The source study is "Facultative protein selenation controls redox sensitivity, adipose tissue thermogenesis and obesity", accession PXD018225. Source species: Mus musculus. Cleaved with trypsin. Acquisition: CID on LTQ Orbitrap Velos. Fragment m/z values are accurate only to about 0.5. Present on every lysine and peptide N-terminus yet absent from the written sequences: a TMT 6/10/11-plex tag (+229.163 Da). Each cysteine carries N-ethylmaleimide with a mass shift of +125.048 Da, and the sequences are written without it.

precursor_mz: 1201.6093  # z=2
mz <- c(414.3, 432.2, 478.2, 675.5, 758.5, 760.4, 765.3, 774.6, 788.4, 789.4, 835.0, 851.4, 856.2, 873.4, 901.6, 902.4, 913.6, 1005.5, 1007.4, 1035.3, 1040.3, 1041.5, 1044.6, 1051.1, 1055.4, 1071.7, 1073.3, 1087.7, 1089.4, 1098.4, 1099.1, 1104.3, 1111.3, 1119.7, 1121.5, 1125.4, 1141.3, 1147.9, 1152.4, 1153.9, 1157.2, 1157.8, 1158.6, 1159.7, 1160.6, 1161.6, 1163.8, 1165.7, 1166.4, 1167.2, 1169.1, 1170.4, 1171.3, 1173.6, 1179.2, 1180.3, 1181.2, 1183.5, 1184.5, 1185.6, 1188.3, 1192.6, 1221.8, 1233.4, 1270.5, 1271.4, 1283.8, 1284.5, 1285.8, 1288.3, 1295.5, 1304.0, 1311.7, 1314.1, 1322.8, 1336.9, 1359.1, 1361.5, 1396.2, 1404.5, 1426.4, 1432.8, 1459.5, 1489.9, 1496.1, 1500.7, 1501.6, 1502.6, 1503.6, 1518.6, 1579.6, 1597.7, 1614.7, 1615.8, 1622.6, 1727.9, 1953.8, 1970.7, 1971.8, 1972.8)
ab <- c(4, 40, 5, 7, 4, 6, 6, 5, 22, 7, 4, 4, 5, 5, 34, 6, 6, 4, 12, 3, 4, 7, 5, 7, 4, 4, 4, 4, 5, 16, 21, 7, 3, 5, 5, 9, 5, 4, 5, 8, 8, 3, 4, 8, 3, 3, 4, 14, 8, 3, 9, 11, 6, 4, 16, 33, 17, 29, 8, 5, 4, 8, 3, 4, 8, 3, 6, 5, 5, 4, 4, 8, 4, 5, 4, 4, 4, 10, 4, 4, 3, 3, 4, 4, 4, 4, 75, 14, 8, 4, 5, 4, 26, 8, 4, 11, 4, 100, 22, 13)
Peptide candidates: {"SN[Deamidated]GWILPTVYQGMYNATTR": "near certain, 98%"}
PTMs: deamidation on N2
Molecular formula: C105[13C]4H165N26[15N]O32S
Monoisotopic mass: 2401.1939 Da
Matched intensity: 46%
Bonds covered: 6 of 18
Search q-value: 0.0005
Observed mass: 2401.204 Da
Order taken from the database: S1-N2, G3-W4, P7-Y10, G12-R19
What each peak is:
913.6 → y8
1041.5 → y9
1501.6 → y13
1614.7 → y14
1727.9 → y15
1970.7 → y17
432.2 → b2
675.5 → b4
788.4 → b5
901.6 → b6
1361.5 → b10
1489.9 → b11
1597.7 → y14-NH3
414.3 → b2-H2O
760.4 → a5
873.4 → a6
1071.7 → a8
1192.6 → p-H2O^2+
789.4 → b5 13C
902.4 → b6 13C
1502.6 → y13 13C
1615.8 → y14 13C
1971.8 → y17 13C